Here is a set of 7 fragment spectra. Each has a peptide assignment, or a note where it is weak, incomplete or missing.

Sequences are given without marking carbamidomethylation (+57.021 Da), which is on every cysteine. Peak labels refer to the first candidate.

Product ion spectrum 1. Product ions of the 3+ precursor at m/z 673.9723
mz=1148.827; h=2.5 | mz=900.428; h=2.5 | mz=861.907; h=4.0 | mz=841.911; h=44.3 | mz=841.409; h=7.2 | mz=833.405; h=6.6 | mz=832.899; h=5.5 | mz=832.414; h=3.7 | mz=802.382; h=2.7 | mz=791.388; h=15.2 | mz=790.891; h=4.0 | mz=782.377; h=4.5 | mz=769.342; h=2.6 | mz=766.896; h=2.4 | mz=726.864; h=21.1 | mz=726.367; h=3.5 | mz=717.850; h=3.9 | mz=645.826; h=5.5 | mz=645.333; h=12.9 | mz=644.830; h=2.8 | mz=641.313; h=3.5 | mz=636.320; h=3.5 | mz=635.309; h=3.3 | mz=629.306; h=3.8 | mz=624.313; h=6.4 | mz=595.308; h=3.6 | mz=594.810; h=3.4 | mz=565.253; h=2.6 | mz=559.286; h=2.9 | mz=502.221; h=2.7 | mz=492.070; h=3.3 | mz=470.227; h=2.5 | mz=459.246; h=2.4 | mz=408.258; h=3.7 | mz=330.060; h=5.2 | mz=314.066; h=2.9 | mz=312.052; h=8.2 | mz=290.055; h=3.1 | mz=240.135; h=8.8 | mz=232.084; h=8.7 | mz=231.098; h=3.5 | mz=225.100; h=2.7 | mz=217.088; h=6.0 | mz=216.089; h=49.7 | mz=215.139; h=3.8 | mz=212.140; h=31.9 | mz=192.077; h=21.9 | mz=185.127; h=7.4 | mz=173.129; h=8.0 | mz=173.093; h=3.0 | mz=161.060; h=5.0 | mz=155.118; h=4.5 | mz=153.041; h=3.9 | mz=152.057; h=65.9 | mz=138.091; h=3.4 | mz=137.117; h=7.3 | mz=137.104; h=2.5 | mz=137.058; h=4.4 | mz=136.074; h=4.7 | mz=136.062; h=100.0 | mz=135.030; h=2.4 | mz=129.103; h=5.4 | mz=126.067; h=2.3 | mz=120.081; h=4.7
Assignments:
185.127,y1 +R[Label:13C(6)15N(4)]
408.258,y3 +GR[Label:13C(6)15N(4)]
459.246,y7(2+)
559.286,y9(2+) +AE
594.810,y10(2+) +A
645.333,y11(2+) +T
726.864,y12(2+) +Y
791.388,y13(2+) +E
841.911,y14(2+) +T
635.309,y5-17
636.320,y11-18(2+)
717.850,y12-18(2+)
782.377,y13-18(2+)
832.899,y14-18(2+)
833.405,y14-17(2+)
240.135,b3-98
470.227,b5-98
641.313,prec-98(3+)
136.074,imm Y
595.308,y10(2+) M+1
645.826,y11(2+) M+1
Ranking:
* GS[Phospho]ITEYTAAEEK[Label:13C(6)15N(2)]EDGR[Label:13C(6)15N(4)]R[Label:13C(6)15N(4)] (confidence 0.90)
* GSIT[Phospho]EYTAAEEK[Label:13C(6)15N(2)]EDGR[Label:13C(6)15N(4)]R[Label:13C(6)15N(4)] (confidence 0.10)
Theoretical neutral mass: 2018.8941 Da; Matched intensity: 28%; Species: Homo sapiens

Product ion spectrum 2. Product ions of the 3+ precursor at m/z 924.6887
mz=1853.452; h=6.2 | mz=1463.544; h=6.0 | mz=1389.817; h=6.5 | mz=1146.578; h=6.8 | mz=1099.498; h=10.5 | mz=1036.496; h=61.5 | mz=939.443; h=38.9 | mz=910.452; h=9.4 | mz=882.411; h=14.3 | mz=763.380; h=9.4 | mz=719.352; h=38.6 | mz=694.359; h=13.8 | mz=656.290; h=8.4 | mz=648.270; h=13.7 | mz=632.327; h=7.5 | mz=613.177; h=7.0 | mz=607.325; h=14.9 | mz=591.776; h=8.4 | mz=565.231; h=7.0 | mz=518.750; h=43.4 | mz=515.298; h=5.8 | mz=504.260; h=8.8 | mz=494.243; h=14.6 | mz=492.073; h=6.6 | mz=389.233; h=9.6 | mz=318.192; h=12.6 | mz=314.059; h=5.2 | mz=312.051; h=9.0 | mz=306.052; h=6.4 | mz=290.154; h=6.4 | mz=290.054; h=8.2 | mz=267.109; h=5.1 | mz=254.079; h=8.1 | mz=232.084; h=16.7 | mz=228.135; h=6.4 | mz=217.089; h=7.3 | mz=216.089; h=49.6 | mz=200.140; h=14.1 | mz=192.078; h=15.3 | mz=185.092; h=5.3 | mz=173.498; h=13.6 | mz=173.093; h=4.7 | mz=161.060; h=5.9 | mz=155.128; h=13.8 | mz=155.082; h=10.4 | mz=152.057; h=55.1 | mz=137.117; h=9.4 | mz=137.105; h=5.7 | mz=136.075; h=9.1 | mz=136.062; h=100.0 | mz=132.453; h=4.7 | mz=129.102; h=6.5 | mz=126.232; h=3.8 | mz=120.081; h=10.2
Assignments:
155.128,y1 +K[Label:13C(6)15N(2)]
318.192,y2 +Y
389.233,y3 +A
504.260,y4 +D
632.327,y5 +Q
719.352,y6 +S
882.411,y7 +Y
939.443,y8 +G
1036.496,y9 +P
518.750,y9(2+)
228.135,b2 +NL
494.243,b4 +EH
607.325,b5 +L
694.359,b6 +S
137.117,y1-18
763.380,b7-98
910.452,b8-98
200.140,a2
155.082,internal PG
267.109,internal EH
648.270,internal PGYSQD
120.081,imm F
136.075,imm Y
Ranking:
* NLEHLSS[Phospho]FS[Phospho]SDEDDPGYSQDAYK[Label:13C(6)15N(2)] (confidence 0.40)
* NLEHLSS[Phospho]FSS[Phospho]DEDDPGYSQDAYK[Label:13C(6)15N(2)] (confidence 0.35)
* NLEHLSSFS[Phospho]S[Phospho]DEDDPGYSQDAYK[Label:13C(6)15N(2)] (confidence 0.20)
Species: Homo sapiens

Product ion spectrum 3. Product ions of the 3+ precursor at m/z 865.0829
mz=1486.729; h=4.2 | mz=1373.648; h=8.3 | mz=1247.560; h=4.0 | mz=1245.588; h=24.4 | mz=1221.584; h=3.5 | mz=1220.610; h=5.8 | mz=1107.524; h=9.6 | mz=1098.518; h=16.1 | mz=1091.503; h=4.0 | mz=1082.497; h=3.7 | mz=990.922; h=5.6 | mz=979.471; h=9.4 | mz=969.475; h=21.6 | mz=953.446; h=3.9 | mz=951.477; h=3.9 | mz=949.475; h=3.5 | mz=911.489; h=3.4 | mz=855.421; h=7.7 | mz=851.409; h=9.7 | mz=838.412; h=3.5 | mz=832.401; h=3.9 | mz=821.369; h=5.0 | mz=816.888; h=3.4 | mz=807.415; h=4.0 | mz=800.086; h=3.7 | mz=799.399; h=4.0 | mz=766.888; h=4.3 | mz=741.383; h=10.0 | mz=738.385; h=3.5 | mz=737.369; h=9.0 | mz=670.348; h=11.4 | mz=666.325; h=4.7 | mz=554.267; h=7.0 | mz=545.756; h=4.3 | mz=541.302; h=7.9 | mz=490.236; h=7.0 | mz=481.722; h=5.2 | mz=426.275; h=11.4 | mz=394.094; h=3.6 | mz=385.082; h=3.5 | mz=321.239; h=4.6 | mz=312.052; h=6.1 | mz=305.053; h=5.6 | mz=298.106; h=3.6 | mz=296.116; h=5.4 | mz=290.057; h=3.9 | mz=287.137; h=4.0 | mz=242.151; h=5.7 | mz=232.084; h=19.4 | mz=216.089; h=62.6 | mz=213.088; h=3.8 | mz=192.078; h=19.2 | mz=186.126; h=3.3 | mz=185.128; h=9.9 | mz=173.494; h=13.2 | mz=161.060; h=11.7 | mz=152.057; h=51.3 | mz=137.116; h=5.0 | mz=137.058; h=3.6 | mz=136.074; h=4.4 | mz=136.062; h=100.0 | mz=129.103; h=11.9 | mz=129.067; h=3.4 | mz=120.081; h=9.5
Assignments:
185.128,y1 +R[Label:13C(6)15N(4)]
426.275,y3 +LQ
541.302,y4 +D
670.348,y5 +E
741.383,y6 +A
855.421,y7 +N
969.475,y8 +N
1098.518,y9 +E
1245.588,y10 +F
1373.648,y11 +Q
1486.729,y12 +L
287.137,b3 +GTQ
666.325,b6 +LHE
737.369,b7 +A
851.409,b8 +N
979.471,b9 +Q
490.236,b9(2+)
1107.524,b10 +Q
554.267,b10(2+)
1220.610,b11 +L
838.412,y7-17
951.477,y8-18
799.399,y13-17(2+)
481.722,b9-17(2+)
545.756,b10-17(2+)
953.446,b17-18(2+)
120.081,imm F
Ranking:
* GTQLHEANQQLQFENNAEDLQR[Label:13C(6)15N(4)] (confidence 0.99)
Theoretical neutral mass: 2592.2192 Da; Matched intensity: 36%; Species: Homo sapiens

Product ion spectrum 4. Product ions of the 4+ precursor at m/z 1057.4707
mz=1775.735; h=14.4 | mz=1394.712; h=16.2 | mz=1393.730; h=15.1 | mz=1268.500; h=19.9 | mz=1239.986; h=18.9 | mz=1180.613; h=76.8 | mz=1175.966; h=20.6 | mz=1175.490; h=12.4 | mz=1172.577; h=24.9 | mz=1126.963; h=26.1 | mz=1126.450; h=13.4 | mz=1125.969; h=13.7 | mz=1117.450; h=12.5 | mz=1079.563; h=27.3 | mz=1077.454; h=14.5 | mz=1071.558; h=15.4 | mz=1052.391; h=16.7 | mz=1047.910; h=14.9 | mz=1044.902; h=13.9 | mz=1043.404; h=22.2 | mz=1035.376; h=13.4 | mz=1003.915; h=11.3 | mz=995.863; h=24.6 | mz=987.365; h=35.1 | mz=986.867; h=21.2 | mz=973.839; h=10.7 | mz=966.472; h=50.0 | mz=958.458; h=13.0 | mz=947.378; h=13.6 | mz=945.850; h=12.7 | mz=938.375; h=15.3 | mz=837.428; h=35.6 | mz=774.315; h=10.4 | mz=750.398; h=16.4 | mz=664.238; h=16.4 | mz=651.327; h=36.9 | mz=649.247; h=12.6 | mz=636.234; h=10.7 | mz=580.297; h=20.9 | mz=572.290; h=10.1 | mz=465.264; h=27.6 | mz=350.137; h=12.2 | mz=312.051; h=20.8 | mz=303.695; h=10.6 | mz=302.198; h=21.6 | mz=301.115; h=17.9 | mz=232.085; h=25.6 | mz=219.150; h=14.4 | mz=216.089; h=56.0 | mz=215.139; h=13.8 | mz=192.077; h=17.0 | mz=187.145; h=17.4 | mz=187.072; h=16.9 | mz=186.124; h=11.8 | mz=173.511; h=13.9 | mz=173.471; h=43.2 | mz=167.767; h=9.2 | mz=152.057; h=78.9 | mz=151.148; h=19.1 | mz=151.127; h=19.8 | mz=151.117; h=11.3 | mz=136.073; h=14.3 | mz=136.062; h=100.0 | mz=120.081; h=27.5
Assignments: none
Ranking: no reliable match

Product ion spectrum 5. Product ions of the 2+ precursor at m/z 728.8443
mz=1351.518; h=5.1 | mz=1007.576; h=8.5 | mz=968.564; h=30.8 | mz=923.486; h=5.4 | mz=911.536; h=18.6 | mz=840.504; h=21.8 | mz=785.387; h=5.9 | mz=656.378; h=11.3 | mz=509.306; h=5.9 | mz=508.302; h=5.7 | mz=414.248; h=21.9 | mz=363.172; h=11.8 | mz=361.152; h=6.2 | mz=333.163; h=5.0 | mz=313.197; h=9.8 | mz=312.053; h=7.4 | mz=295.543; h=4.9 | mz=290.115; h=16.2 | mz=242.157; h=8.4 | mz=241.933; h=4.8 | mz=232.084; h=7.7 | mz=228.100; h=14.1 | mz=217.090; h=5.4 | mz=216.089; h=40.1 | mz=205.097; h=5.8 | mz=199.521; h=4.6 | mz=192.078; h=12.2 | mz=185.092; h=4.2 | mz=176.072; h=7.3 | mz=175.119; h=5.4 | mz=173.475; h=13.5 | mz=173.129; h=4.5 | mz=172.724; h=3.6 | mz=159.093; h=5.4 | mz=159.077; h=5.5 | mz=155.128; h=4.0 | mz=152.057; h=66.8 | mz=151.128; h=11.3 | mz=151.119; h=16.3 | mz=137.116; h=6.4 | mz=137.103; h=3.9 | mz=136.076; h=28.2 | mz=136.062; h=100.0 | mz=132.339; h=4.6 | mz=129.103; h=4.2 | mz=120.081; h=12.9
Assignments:
155.128,y1 +K[Label:13C(6)15N(2)]
242.157,y2 +S
313.197,y3 +A
414.248,y4 +T
656.378,y6 +EI
840.504,y8 +LA
911.536,y9 +A
968.564,y10 +G
159.077,b2 +TG
137.116,y1-18
228.100,b3-98
136.076,imm Y
Ranking:
* TGS[Phospho]YGALAEITASK[Label:13C(6)15N(2)] (confidence 0.90)
Theoretical neutral mass: 1455.6738 Da; Matched intensity: 29%; Species: Homo sapiens

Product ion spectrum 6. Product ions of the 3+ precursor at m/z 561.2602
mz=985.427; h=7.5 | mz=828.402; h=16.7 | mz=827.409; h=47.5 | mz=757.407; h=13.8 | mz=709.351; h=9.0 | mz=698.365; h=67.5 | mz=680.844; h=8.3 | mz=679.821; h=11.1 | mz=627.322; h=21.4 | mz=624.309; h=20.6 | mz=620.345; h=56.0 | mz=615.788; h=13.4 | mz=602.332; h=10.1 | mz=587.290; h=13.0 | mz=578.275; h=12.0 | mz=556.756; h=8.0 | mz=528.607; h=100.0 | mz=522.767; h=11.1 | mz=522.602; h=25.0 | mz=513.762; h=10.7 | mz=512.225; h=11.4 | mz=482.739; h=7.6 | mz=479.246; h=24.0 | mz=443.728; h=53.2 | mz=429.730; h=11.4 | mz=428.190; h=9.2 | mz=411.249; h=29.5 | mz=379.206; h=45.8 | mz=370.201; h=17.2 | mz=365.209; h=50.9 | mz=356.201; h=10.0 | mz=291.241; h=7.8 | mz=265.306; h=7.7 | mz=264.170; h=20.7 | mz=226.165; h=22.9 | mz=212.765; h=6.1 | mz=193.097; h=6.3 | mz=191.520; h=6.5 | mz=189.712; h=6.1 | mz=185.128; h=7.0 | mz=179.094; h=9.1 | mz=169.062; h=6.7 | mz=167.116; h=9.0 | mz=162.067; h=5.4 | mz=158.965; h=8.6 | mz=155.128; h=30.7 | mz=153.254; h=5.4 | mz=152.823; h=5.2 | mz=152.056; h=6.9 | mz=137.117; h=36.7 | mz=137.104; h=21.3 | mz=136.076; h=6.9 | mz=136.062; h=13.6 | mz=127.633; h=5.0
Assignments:
155.128,y1 +K[Label:13C(6)15N(2)]
226.165,y2 +A
411.249,y4 +GQ
627.322,y6 +SE
698.365,y7 +A
827.409,y8 +E
482.739,y9(2+) +H
264.170,b2 +R[Label:13C(6)15N(4)]P
428.190,b7(2+)
137.117,y1-18
709.351,y14-98(2+)
620.345,b6-98
757.407,b7-98
379.206,b7-98(2+)
443.728,b8-98(2+)
479.246,b9-98(2+)
522.767,b10-98(2+)
587.290,b11-98(2+)
615.788,b12-98(2+)
679.821,b13-98(2+)
528.607,prec-98(3+)
828.402,y8 M+1
Ranking:
* R[Label:13C(6)15N(4)]PLS[Phospho]SSHEASEGQAK[Label:13C(6)15N(2)] (confidence 0.40)
* R[Label:13C(6)15N(4)]PLSS[Phospho]SHEASEGQAK[Label:13C(6)15N(2)] (confidence 0.35)
* R[Label:13C(6)15N(4)]PLSSS[Phospho]HEASEGQAK[Label:13C(6)15N(2)] (confidence 0.20)
Species: Homo sapiens

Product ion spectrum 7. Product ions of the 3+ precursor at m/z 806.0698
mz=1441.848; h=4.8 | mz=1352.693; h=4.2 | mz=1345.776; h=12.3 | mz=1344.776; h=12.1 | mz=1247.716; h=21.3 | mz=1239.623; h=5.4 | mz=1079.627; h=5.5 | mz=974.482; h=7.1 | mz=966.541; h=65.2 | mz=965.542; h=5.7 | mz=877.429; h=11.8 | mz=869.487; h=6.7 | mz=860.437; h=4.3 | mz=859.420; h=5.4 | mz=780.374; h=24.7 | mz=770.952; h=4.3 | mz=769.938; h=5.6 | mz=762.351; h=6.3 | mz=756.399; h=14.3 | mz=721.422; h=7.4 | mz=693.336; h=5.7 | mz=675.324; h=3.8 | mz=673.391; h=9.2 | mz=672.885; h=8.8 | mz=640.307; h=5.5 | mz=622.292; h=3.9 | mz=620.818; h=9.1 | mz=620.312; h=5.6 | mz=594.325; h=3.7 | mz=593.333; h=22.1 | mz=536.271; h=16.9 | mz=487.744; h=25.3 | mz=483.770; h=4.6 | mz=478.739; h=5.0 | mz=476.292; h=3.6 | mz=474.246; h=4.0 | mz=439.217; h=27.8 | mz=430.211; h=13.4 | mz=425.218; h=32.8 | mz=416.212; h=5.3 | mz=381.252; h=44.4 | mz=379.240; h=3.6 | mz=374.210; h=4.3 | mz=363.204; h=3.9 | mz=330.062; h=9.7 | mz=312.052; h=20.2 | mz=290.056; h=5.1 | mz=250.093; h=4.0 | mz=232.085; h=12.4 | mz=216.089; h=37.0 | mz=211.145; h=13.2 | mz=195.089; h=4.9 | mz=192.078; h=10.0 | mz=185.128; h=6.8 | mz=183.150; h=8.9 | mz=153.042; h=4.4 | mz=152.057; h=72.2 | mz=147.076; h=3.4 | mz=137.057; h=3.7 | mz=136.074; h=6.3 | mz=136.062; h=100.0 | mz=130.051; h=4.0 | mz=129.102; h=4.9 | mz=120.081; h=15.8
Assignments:
185.128,y1 +R[Label:13C(6)15N(4)]
381.252,y3 +PV
593.333,y5 +PD
756.399,y6 +Y
869.487,y7 +L
966.541,y8 +P
483.770,y8(2+)
1079.627,y9 +L
1247.716,y11 +PA
1344.776,y12 +P
672.885,y12(2+)
1441.848,y13 +P
721.422,y13(2+)
769.938,y14(2+) +P
195.089,b2 +HG
640.307,b7
622.292,b7-18
693.336,b8-18
780.374,b9-98
877.429,b10-98
439.217,b10-98(2+)
974.482,b11-98
487.744,b11-98(2+)
536.271,b12-98(2+)
1239.623,b14-98
620.312,b14-98(2+)
1352.693,b15-98
183.150,internal LP-28
211.145,internal LP
363.204,internal PPPA
374.210,internal PLY
379.240,internal PPAL
476.292,internal PPPAL
136.074,imm Y
673.391,y12(2+) M+1
1345.776,y12 M+1
Ranking:
* HGLTSGSAS[Phospho]PPPPALPLYPDPVR[Label:13C(6)15N(4)] (confidence 0.95)
Theoretical neutral mass: 2415.1863 Da; Matched intensity: 52%; Species: Homo sapiens

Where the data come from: Sample source (organism): Homo sapiens. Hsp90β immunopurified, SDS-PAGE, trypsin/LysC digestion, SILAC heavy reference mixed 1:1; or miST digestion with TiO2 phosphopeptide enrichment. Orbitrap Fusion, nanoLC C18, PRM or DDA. Instrument for these spectra: Orbitrap Fusion.